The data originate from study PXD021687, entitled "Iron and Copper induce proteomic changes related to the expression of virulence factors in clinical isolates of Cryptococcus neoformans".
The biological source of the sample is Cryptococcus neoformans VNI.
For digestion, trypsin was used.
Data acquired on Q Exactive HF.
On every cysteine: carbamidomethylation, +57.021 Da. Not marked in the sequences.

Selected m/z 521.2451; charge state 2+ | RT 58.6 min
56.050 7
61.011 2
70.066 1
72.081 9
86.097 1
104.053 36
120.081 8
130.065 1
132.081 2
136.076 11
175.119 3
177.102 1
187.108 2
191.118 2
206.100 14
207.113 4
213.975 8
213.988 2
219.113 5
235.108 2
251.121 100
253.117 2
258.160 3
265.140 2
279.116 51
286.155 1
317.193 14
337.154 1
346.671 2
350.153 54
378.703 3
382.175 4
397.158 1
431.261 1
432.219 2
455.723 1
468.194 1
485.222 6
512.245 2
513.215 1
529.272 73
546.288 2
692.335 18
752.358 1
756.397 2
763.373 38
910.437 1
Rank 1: MFAYPDAAR
Chance of being right: 99%
Modified residues: none
Elemental formula: C47H68N12O13S
Precursor error: +0.7 ppm
Protein match: Catalase (CNAG_05256, J9VJW0)
Residues: 339-347
Peak labels:
175.119 y1 +R
317.193 y3 +AA
432.219 y4 +D
529.272 y5 +P
265.140 y5++
692.335 y6 +Y
346.671 y6++
763.373 y7 +A
910.437 y8 +F
455.723 y8++
279.116 b2 +MF
350.153 b3 +A
513.215 b4 +Y
251.121 a2
485.222 a4
191.118 internal-FA-CO
207.113 internal-AY-CO
219.113 internal-FA
235.108 internal-AY
382.175 internal-FAY
70.066 imm. P
104.053 imm. M
120.081 imm. F
136.076 imm. Y